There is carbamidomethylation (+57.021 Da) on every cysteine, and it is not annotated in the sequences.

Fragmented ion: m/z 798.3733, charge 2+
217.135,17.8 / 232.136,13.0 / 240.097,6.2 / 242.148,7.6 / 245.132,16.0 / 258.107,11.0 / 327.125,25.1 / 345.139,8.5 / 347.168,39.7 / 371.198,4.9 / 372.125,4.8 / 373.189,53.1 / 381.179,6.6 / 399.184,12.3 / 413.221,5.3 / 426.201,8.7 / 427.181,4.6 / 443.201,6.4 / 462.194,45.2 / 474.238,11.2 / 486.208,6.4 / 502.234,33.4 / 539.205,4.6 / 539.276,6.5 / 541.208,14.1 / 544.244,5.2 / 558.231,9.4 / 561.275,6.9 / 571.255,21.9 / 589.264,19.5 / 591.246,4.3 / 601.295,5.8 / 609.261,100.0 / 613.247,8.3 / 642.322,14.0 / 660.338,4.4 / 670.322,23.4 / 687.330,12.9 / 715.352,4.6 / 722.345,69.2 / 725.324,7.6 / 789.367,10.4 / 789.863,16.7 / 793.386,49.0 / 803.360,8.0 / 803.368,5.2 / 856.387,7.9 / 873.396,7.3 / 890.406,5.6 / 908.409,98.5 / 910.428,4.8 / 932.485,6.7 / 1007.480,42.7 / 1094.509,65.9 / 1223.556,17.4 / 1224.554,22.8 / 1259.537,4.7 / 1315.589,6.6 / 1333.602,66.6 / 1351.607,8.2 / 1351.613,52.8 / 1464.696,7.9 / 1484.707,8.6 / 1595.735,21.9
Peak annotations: a(2) 217.14, internal-QE-H2O 240.10, internal-LQ 242.15, b(2) 245.13, internal-QE 258.11, internal-QES 345.14, y(3) 347.17, b(3) 373.19, y(4) 462.19, a(4) 474.24, b(4) 502.23, b(5)-H2O 571.26, b(5) 589.26, y(5)-H2O 591.25, y(5) 609.26, b(6)-H2O 670.32, y(6) 722.35, precursor-H2O^2 789.37, precursor-NH3^2 789.86, y(7) 793.39, b(7) 803.36, b(8)-H2O 856.39, y(8)-H2O 890.41, y(8) 908.41, y(9) 1007.48, y(10) 1094.51, y(11) 1223.56, y(11) M+1 1224.55, y(12)-H2O 1333.60, y(12) 1351.61, y(13) 1464.70, precursor 1595.74
Proposed sequence: MLQESVDALFDN(deam)GR (98%)
PTMs: deamidation on N12; Formula: C67H106N18O25S; Theoretical neutral mass: 1594.7297 Da; Mass error: +1.5 ppm; Matched intensity: 79%; Bonds covered: 11 of 13; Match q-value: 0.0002; Source protein: DNA-directed RNA polymerase subunit beta' (rpoC, Q9AAU1); Location: 300-313; Taxon: Caulobacter vibrioides; Neutral mass: 1594.732 Da; Residues the ladder does not order: N12-R14

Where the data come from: The sample analysed here came from Caulobacter vibrioides NA1000. Recorded for this sample: strain: NA1000; material: whole cells. Digested with trypsin. Mass spectrometer: timsTOF Pro.